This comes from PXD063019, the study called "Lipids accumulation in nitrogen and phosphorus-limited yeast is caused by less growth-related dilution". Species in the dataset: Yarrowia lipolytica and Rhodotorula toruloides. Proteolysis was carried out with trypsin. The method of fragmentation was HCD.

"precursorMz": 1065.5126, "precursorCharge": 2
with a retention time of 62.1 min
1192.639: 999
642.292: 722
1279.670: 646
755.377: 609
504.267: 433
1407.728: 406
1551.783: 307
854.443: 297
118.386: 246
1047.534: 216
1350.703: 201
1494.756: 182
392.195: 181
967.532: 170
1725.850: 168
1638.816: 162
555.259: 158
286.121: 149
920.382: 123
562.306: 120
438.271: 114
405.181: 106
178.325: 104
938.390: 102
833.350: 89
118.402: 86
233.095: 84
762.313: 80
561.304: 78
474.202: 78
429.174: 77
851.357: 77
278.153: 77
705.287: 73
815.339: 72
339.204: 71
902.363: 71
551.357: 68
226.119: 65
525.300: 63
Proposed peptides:
1. ATMTSSGSGASPQLVISYNMK - secure
PTMs: none
Molecular formula: C89H148N24O32S2
Calculated mass: 2129.0133 Da
Share of listed intensity explained: 81%
Backbone bonds with an ion: 15 of 20
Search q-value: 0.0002
Annotated peaks: 226.119 -> int(PQ) | 233.095 -> int(TM) | 278.153 -> y2 | 286.121 -> b3-H2O | 339.204 -> int(PQL) | 392.195 -> y3 | 405.181 -> b4 | 438.271 -> int(PQLV) | 474.202 -> b5-H2O | 551.357 -> int(PQLVI) | 555.259 -> y4 | 642.292 -> y5 | 705.287 -> b8-H2O | 755.377 -> y6 | 762.313 -> b9-H2O | 833.350 -> b10-H2O | 851.357 -> b10 | 854.443 -> y7 | 920.382 -> b11-H2O | 938.390 -> b11 | 967.532 -> y8 | 1192.639 -> y10 | 1279.670 -> y11 | 1350.703 -> y12 | 1407.728 -> y13 | 1494.756 -> y14 | 1551.783 -> y15 | 1638.816 -> y16 | 1725.850 -> y17